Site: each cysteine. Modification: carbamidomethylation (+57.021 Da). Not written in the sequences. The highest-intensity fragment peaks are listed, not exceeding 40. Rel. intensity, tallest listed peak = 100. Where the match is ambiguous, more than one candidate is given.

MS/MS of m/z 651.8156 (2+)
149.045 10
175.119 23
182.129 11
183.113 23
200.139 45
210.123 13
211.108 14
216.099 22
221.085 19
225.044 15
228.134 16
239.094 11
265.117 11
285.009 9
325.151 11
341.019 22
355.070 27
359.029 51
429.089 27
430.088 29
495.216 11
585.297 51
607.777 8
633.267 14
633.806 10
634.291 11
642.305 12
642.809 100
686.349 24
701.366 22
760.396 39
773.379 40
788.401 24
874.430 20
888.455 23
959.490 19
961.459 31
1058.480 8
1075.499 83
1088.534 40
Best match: QVNSTSTPSPER
ID confidence: 0.99
PTMs: none
Chemical formula: C52H87N17O22
Protein's organism: Cricetulus griseus
Observed mass: 1301.617 Da
Stretches of unproven order: Q1-V2, P8-E11
Peak identities:
149.045 10 ?
175.119 23 y1
182.129 11 ?
183.113 23 ?
200.139 45 a2
210.123 13 b2-H2O
211.108 14 b2-NH3
216.099 22 ?
221.085 19 ?
225.044 15 ?
228.134 16 b2
239.094 11 ?
265.117 11 ?
285.009 9 ?
325.151 11 b3-NH3
341.019 22 ?
355.070 27 ?
359.029 51 ?
429.089 27 ?
430.088 29 ?
495.216 11 ?
585.297 51 y5
607.777 8 ?
633.267 14 ?
633.806 10 ?
634.291 11 ?
642.305 12 ?
642.809 100 parent-H2O^2+
686.349 24 y6
701.366 22 ?
760.396 39 ?
773.379 40 y7
788.401 24 ?
874.430 20 y8
888.455 23 ?
959.490 19 ?
961.459 31 y9
1058.480 8 y10-NH3
1075.499 83 y10
1088.534 40 ?
Probably co-isolated: SQEAQSLQEQR/2 at m/z 652.31, with b2 216.099, y6 760.396, y7 888.455, y8 959.490, y9 1088.534

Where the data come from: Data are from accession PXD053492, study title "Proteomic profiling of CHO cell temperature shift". Source organism: Cricetulus griseus. Sample conditions: strain: CHO-K1 (monoclonal antibody producing); material: cells; medium: SFM-II; treatment: 37 °C (no shift). The sample was digested using trypsin. Instrument: Orbitrap Eclipse; fragmentation: HCD.